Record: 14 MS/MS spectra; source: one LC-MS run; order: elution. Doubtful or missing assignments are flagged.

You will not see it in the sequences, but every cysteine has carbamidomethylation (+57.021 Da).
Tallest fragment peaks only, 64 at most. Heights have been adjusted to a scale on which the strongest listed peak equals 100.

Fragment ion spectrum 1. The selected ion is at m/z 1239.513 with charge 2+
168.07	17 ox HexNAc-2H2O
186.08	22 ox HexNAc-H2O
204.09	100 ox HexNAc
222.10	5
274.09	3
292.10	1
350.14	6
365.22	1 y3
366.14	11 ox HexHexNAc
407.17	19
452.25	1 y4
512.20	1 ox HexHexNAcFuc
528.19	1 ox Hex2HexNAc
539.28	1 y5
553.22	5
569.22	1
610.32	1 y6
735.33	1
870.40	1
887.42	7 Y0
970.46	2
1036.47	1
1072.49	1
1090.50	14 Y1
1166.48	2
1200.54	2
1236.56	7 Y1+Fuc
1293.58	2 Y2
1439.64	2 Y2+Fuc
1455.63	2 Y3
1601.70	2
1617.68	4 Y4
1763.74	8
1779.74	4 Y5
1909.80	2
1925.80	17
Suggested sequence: YNASSFAK, glycosylated (about 1591 Da of glycan, composition uncertain)
Conf.: 0.90
Alternatives: none found
Neutral mass: 2477.011 Da

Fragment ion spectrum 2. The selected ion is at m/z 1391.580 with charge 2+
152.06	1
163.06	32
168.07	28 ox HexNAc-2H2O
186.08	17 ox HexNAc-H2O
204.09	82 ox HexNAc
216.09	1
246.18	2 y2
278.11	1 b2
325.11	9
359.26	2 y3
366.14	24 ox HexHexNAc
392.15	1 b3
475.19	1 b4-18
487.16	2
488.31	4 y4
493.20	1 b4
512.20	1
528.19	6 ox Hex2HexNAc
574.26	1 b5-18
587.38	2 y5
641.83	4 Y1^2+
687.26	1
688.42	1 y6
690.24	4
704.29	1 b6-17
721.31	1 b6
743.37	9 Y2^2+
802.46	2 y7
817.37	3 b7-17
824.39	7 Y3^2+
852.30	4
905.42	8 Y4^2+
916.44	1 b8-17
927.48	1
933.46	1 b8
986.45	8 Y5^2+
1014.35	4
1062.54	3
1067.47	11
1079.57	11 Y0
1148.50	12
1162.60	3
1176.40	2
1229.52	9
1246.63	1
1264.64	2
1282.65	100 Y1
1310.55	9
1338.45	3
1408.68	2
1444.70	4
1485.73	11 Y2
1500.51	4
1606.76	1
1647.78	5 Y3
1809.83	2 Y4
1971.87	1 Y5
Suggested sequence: YNNTVEIVK, glycosylated (about 1703 Da of glycan, composition uncertain)
Conf.: 0.90
Alternatives: none found
Neutral mass: 2781.145 Da

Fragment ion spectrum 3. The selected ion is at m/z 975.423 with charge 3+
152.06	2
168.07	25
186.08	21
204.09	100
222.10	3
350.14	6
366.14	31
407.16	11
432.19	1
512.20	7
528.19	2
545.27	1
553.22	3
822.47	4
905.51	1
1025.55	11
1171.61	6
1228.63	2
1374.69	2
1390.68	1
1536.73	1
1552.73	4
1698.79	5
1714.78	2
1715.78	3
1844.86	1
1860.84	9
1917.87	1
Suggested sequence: unassigned
Neutral mass: 2923.247 Da

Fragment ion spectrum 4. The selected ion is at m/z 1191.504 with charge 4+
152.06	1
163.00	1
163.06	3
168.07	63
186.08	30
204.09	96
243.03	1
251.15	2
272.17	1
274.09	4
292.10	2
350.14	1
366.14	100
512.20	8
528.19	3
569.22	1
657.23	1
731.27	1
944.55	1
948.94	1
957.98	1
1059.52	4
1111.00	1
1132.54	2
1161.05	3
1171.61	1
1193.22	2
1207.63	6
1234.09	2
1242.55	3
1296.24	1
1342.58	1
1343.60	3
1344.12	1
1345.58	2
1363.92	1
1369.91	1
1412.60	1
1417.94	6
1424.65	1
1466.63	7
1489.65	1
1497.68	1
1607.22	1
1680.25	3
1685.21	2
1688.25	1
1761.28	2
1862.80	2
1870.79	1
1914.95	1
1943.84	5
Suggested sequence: unidentified
Neutral mass: 4761.987 Da

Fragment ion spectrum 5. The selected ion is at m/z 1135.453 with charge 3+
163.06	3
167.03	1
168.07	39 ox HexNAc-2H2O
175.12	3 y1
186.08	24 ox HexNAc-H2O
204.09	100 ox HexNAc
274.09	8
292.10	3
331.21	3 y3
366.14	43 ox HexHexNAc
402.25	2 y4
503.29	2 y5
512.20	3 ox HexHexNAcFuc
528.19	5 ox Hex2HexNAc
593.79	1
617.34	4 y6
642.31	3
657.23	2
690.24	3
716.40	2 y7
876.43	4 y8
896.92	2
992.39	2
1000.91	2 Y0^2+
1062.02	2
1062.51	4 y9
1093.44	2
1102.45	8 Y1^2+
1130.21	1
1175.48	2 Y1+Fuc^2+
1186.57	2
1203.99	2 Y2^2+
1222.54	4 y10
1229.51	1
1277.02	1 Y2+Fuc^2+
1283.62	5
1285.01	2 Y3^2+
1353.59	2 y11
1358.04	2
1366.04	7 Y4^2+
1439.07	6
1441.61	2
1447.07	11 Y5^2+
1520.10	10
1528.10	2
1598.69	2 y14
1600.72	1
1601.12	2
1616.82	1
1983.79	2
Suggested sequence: QCNGTSMCWCVNTAGVR, glycosylated (about 1404 Da of glycan, composition uncertain)
Conf.: 0.90
Alternatives: none found
Neutral mass: 3403.337 Da

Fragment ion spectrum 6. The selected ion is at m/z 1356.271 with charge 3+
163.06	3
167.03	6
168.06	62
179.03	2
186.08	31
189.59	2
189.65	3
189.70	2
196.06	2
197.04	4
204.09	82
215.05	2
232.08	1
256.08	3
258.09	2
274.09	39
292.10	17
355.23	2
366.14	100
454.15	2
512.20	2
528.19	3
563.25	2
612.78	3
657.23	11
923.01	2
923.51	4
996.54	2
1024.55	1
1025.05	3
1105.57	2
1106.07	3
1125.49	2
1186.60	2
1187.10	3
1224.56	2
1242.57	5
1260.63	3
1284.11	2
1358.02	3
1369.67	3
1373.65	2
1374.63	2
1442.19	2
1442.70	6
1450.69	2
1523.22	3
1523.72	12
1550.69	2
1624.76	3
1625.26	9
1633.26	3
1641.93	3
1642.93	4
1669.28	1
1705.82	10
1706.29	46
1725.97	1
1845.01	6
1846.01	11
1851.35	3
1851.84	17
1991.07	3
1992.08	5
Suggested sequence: no confident match
Neutral mass: 4065.791 Da

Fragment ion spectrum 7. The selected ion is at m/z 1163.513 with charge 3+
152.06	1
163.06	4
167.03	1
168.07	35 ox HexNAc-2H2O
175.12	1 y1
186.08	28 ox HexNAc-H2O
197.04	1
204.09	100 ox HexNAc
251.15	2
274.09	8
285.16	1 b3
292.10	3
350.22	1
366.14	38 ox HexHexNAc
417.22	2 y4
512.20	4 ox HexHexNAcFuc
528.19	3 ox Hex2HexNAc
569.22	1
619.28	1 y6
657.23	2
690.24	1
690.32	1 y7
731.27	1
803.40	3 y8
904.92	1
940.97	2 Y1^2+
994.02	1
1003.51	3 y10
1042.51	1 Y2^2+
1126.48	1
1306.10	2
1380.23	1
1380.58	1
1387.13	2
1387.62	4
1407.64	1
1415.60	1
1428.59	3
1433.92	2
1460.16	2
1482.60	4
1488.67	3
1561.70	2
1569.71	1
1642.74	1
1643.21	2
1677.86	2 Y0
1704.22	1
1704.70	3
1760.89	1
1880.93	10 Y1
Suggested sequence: NGIYNITVLASDQGGR plus an N-glycan near 1810 Da; its composition is open, taking the precursor as the M+1 isotope peak
Conf.: 0.90
Alternatives: none found
Neutral mass: 3487.517 Da

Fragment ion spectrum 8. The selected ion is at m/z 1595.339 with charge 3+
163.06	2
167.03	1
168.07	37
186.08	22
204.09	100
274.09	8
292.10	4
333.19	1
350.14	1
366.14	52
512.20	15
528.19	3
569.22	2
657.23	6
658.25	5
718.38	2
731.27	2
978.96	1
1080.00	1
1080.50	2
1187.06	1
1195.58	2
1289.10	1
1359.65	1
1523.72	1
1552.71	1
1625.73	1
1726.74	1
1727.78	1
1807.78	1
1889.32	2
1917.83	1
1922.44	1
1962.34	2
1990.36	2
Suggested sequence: unidentified
Neutral mass: 4782.995 Da

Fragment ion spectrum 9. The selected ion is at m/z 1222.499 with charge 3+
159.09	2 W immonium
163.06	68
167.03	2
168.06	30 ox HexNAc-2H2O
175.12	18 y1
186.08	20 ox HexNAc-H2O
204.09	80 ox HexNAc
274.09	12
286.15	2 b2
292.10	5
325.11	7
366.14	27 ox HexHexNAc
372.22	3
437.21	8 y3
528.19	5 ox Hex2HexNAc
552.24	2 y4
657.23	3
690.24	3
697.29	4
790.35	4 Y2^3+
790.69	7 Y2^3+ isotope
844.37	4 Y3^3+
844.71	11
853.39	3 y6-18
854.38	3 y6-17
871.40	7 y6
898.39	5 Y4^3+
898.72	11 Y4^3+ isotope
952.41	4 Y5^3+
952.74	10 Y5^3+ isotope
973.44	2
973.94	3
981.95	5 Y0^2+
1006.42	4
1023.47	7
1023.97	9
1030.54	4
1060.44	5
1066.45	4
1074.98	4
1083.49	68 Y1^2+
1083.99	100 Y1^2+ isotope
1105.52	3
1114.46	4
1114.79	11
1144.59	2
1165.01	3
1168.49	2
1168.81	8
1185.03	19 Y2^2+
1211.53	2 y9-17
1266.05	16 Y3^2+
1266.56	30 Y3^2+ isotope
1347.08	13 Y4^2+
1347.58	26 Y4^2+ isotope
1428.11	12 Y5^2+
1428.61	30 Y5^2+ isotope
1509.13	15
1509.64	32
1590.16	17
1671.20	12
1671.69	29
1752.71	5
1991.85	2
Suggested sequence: VWNSTFIEDYRDFDR carrying about 1703 Da of N-glycan of unsettled composition
Conf.: 0.90
Alternatives: none found
Neutral mass: 3664.475 Da

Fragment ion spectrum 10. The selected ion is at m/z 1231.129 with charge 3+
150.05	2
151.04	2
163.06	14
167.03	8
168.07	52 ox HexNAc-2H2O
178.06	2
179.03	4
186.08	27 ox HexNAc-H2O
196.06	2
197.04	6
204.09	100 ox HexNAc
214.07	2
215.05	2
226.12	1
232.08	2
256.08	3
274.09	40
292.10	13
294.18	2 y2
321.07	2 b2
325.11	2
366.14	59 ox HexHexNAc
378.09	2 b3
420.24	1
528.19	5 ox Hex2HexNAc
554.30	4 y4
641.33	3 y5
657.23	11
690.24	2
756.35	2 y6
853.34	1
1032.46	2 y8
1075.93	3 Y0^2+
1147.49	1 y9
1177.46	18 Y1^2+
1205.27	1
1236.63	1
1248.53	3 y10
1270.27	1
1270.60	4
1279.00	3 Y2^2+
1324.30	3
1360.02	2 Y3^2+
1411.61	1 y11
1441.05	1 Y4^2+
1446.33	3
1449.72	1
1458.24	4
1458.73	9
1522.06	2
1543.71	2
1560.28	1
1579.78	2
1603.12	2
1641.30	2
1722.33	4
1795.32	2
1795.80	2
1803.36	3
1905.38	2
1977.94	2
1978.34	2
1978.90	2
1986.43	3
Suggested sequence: CCGFTNYTDFEDSPYFK with an N-glycan of about 1541 Da, composition not settled
Conf.: 0.90
Alternatives: none found
Neutral mass: 3690.365 Da

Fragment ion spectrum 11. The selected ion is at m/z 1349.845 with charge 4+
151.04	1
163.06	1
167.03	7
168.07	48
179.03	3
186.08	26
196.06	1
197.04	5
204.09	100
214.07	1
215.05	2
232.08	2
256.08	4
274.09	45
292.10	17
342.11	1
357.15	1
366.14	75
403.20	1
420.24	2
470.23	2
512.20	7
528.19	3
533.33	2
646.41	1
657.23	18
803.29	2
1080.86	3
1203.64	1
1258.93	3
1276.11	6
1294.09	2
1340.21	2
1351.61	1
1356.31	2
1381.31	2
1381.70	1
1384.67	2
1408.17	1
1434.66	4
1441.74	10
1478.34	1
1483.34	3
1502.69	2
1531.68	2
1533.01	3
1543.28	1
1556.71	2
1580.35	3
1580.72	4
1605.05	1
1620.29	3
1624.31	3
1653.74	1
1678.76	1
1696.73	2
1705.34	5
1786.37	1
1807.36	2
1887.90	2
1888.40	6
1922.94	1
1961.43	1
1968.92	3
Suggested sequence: no confident match
Neutral mass: 5395.351 Da

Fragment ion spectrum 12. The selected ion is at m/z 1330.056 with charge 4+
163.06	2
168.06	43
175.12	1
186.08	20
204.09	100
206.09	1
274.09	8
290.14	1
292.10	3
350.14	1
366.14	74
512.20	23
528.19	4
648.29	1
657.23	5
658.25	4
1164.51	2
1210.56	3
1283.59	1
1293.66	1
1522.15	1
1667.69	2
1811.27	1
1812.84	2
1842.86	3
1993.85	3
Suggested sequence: unassigned
Neutral mass: 5316.195 Da

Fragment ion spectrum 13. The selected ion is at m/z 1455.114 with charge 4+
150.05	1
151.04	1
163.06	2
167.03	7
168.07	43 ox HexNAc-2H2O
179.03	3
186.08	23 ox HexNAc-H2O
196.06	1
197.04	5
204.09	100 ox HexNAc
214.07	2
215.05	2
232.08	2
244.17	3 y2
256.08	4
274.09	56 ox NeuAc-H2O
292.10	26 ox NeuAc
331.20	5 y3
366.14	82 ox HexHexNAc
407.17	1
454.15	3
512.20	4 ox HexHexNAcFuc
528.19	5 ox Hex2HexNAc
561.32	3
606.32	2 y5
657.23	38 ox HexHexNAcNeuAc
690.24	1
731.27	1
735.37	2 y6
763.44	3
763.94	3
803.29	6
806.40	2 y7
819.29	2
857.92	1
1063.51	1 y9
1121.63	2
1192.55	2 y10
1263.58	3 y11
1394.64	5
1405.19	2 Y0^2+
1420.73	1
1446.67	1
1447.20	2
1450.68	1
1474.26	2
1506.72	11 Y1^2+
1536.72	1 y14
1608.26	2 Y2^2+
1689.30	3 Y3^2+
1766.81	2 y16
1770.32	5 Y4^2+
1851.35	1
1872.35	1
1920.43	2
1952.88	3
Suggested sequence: LPTQN[+3007.0580]ITFQTESSVAEQEAEFQSPK selected as M+1
Conf.: 0.90
Alternatives: none found
Neutral mass: 5816.427 Da (M+1 peak)

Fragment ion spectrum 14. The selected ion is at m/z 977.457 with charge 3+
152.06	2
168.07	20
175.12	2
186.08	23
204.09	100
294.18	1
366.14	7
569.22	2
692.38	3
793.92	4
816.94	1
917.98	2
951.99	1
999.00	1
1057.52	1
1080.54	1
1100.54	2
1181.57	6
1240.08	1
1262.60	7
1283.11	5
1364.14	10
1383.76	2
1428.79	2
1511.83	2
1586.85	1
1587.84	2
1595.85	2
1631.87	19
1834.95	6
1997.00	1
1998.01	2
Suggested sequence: no reliable match
Neutral mass: 2929.349 Da

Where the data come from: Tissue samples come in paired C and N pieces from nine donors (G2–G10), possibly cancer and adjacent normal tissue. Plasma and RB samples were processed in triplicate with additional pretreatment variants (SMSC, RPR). The peptides result from digestion with trypsin. Method used for fragmentation: HCD.